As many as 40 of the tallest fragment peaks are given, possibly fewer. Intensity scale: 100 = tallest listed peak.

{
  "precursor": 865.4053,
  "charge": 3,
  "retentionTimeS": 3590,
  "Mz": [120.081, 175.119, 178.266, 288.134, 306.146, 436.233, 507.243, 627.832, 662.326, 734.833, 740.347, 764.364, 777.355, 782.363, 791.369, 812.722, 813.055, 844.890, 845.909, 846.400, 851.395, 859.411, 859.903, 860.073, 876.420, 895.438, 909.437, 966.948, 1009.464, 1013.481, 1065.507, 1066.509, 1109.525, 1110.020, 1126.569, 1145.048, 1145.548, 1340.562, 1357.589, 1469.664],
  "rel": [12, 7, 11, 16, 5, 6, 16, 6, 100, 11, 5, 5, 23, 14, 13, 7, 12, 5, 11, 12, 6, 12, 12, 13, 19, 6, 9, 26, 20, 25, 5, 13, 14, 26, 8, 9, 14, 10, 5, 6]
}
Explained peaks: y1 175.119; y3 436.233; y5 662.326; y6 777.355; y7 876.420; y8 1013.481; y8++ 507.243; y9 1126.569; y10++ 627.832; y13++ 844.890; y16++ 1009.464; y18++ 1109.525; y19++ 1145.048; y20+++ 812.722; y21+++ 846.400; b3 306.146; b12 1340.562; b13++ 734.833; b14++ 791.369; b15++ 859.903; b16++ 909.437; b17++ 966.948; b3-H2O 288.134; b14-H2O++ 782.363; b15-NH3++ 851.395; precursor-H2O+++ 859.411; imm. F 120.081; y20+++ 13C 813.055; y18++ 13C 1110.020; y19++ 13C 1145.548
Matches:
1) GTFASLSELHC[Carbamidomethyl]DKLHVDPENFR with a sodium ion in place of a proton (+21.982 Da); the site is not settled - 90%
Measured neutral mass: 2593.194 Da

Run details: The sample analysed here came from Mus musculus. Sample conditions: material: kidney; time: adult; extract: 80S ribosome (monosome) proteins. Peptides were generated by digestion with trypsin. Instrument and fragmentation method: Orbitrap Fusion Lumos, HCD.